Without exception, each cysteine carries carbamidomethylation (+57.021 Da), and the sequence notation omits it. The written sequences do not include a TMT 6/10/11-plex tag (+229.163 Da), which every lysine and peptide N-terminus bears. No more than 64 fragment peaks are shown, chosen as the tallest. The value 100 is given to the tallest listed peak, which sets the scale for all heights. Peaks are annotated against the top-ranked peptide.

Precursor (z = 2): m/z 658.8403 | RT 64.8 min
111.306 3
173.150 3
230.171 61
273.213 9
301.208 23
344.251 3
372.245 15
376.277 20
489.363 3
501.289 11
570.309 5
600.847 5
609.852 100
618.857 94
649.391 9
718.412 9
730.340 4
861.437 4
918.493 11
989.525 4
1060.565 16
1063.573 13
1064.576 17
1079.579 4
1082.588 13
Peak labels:
- whole tag, 230.17
- a1, 273.21
- b1, 301.21
- a2, 344.25
- b2, 372.25
- y1, 376.28
- y2, 489.36
- b3, 501.29
- b4-H3PO4, 570.31
- parent-H3PO4++, 609.85
- y3, 649.39
- y4-H3PO4, 718.41
- b5-H3PO4, 730.34
- y6-H3PO4, 918.49
Proposed peptide: AAES(ph)CIK
Estimated confidence: secure, 99%
Next best: none close
Monoisotopic mass: 1315.6613 Da
Error: +3.6 ppm
Cleavages seen: 6 of 6
From protein: Cannabinoid receptor 1 (Cnr1, P47746)
Organism: Mus musculus
Observed mass: 1315.666 Da
Stretches of unproven order: none

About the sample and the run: The origin of the sample is Mus musculus. Recorded for this sample: method: TMT labelled, phosphopeptide enrichment, LC-MS/MS. The peptides result from digestion with trypsin. Fragmentation technique: HCD.